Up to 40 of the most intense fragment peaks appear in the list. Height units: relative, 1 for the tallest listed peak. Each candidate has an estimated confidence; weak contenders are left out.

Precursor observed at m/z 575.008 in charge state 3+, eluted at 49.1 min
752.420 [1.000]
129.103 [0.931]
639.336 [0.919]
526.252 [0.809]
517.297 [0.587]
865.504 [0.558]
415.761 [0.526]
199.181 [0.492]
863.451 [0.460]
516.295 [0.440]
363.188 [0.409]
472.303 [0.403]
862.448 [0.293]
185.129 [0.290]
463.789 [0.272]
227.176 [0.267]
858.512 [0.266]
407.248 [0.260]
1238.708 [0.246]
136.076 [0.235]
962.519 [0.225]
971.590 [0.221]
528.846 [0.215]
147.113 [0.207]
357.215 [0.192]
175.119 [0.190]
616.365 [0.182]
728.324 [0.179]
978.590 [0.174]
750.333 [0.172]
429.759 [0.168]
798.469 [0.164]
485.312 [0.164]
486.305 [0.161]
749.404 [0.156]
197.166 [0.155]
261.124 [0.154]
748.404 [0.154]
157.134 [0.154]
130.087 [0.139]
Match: KIDKPYLLLIYSEK (confident)
Modified residues: none
Monoisotopic mass: 1721.9968 Da
Share of listed intensity explained: 58%
Species: Homo sapiens
Measured neutral mass: 1722.002 Da
Peak identities:
129.103  y1-H2O
130.087  y1-NH3
136.076  imm. Y
147.113  y1
199.181  internal LL-CO
227.176  internal LL
261.124  internal PY
357.215  b3
363.188  y3
429.759  b7++
485.312  b4
486.305  b8++
526.252  y4
639.336  y5
752.420  y6
858.512  b7
865.504  y7
971.590  b8
978.590  y8
1238.708  y10

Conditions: The sample under study is from Homo sapiens. Ion dissociation was performed by HCD.